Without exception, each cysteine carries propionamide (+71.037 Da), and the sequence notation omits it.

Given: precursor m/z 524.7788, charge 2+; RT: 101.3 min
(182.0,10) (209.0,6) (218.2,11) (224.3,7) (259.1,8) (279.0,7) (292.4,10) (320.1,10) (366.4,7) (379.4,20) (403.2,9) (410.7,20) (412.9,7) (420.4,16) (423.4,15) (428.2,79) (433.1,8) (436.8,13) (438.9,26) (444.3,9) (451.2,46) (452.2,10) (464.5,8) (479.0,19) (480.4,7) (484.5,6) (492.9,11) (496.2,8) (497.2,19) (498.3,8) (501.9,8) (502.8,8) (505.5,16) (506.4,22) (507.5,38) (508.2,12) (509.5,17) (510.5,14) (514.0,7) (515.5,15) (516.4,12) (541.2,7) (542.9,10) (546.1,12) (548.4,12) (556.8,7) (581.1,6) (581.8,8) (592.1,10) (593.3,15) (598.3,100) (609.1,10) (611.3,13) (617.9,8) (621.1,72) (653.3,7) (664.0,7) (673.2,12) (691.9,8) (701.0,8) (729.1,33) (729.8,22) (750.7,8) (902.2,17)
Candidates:
1. N[Deamidated]GFMGIPIAK, probability 98%
Modified residues: deamidation on N1; Intensity explained: 42%; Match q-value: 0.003; Protein match: Acyl-CoA dehydrogenase (CPZ25_015210, A0A4P9CAK9); Measured neutral mass: 1047.543 Da
Assigned peaks: 218.2 is y2, 320.1 is b3, 428.2 is y4, 433.1 is b4-H2O, 438.9 is y8(2+), 451.2 is b4, 452.2 is b4 isotope, 508.2 is b5, 541.2 is y5, 598.3 is y6, 621.1 is b6, 729.1 is y7, 902.2 is b9

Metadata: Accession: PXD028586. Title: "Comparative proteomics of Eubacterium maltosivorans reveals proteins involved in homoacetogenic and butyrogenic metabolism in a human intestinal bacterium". Sample from Eubacterium maltosivorans. Recorded for this sample: material: cells; time: late exponential phase. Proteins were digested with trypsin. Acquisition: CID on LTQ Orbitrap. The fragment scans are low resolution (about ±0.5 m/z).